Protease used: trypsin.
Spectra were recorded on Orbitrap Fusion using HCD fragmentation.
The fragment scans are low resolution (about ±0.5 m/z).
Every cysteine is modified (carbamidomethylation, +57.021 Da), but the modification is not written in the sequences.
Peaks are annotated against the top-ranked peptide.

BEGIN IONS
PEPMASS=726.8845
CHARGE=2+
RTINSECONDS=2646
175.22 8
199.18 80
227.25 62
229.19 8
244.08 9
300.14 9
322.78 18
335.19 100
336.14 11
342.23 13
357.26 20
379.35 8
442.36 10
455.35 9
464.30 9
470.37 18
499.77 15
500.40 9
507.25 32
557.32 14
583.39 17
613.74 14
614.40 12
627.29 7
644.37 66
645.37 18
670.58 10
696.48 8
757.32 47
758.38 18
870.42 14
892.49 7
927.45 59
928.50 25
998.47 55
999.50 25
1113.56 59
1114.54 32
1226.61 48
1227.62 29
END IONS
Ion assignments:
175.22	y1 +R
335.19	y2 +C
507.25	y4 +GD
644.37	y5 +H
757.32	y6 +L
379.35	y6 2+
870.42	y7 +L
927.45	y8 +G
464.30	y8 2+
998.47	y9 +A
499.77	y9 2+
1113.56	y10 +D
557.32	y10 2+
1226.61	y11 +L
613.74	y11 2+
670.58	y12 2+ +L
227.25	b2 +LL
455.35	b4 +LD
583.39	b6 +AG
696.48	b7 +L
627.29	y5-NH3
199.18	a2
645.37	y5 13C
758.38	y6 13C
928.50	y8 13C
999.50	y9 13C
1114.54	y10 13C
1227.62	y11 13C
Peptide: LLLDAGLLHGDCR
Match probability: 99%
Other possibilities: none found
Modified residues: only the fixed ones
Molecular formula: C62H105N19O19S
Calculated monoisotopic mass: 1451.7555 Da
Share of listed intensity explained: 86%
Measured neutral mass: 1451.754 Da
Order not shown by the fragments: G10-D11